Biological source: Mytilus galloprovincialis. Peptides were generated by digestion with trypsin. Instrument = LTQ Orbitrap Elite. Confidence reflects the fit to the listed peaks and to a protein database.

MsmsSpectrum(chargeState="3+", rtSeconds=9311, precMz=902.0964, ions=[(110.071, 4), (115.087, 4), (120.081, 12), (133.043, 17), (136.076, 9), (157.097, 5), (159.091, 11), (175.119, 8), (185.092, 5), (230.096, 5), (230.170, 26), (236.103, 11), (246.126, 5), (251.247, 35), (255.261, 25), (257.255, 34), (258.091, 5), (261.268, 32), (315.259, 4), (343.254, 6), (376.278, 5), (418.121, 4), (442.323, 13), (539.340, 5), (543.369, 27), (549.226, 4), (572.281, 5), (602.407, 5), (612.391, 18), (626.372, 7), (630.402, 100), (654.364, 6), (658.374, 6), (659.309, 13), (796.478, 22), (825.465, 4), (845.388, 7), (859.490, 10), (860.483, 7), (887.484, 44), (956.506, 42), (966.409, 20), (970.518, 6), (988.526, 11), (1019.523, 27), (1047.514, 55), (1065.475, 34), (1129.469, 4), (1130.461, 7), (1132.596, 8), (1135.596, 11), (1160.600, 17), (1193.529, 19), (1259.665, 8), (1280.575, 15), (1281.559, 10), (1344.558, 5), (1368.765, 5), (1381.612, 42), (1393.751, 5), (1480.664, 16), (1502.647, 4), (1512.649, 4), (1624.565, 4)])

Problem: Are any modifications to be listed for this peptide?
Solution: Yes, it carries a TMT 6/10/11-plex tag on the N-terminus, carbamidomethylation on C6, carbamidomethylation on C7 and oxidation on M19.

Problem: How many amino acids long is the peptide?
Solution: Residue count: 21.

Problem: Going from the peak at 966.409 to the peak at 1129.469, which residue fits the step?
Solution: Delta = 163.060; match: tyrosine (Y) (residue mass 163.063).

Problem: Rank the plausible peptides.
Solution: (tmt)-LVTSPC(cam)C(cam)IVTSQYGWSANM(ox)ER
Confidence: 98%

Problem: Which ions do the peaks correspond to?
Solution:
133.04  imm. C(cam)
136.08  imm. Y
159.09  imm. W
175.12  y1
230.17  whole tag
315.26  a1
343.25  b1
418.12  int. PC(cam)C(cam)
442.32  b2
543.37  b3
572.28  y5-CH4SO
602.41  a4
612.39  b4-H2O
630.40  b4
659.31  y6-CH4SO
845.39  y7-CH4SO
859.49  a6
887.48  b6
966.41  y8
1019.52  a7
1047.51  b7
1065.48  y9-CH4SO
1129.47  y9
1160.60  b8
1193.53  y10-CH4SO
1259.67  b9
1344.56  y11
1381.61  y12-CH4SO

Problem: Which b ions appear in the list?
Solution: b1, b2, b3, b4, b6, b7, b8 and b9.

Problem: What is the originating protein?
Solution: Heat shock protein 90 (hsp90-2, C0Z203), residues 584 to 604 (other genes whose proteins hold it: 2).

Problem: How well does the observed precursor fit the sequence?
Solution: The error is +0.6 ppm relative to the theoretical m/z of 902.0959.

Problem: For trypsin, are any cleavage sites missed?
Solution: No, none.